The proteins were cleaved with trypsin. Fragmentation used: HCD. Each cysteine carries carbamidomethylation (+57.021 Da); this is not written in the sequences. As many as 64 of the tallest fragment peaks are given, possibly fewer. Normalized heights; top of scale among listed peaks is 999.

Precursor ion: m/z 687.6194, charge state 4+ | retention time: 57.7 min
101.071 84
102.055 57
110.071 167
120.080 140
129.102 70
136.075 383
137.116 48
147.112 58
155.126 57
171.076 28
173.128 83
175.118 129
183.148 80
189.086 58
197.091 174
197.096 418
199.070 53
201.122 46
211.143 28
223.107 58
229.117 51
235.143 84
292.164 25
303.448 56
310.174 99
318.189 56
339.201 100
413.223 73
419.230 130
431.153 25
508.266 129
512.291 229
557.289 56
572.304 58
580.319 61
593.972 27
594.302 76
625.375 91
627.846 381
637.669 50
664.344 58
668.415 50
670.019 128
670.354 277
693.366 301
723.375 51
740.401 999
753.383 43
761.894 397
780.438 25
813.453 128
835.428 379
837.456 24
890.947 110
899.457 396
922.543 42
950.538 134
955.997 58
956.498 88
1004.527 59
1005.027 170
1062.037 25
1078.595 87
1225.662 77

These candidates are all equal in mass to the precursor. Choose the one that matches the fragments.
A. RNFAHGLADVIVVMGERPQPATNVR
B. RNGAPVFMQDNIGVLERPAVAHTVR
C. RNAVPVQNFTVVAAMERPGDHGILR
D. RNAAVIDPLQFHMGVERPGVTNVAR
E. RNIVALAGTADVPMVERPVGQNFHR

D, i.e. RNAAVIDPLQFHMGVERPGVTNVAR. Matched b and y ions by option: 1 for A, 3 for B, 1 for C, 23 for D and 3 for E.

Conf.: 99%
Interpreted peaks:
imm. Q 101.071
imm. E 102.055
imm. H 110.071
imm. F 120.080
VT-CO internal 173.128
y1 175.118
PL-CO internal 183.148
VT internal 201.122
PL internal 211.143
ID internal 229.117
PLQ internal 339.201
b4 413.223
b8 2+ 419.230
y14 3+ 508.266
b5 512.291
y15 3+ 557.289
b6 625.375
y12 2+ 627.846
y17 3+ 637.669
y18 3+ 670.019
y18 3+ isotope 670.354
y13 2+ 693.366
b7-NH3 723.375
b7 740.401
y14-NH3 2+ 753.383
y14 2+ 761.894
y8 813.453
y15 2+ 835.428
b8 837.456
y16-NH3 2+ 890.947
y16 2+ 899.457
a9 922.543
b9 950.538
y17 2+ 955.997
y17 2+ isotope 956.498
y18 2+ 1004.527
y19 2+ 1062.037
b10 1078.595
b11 1225.662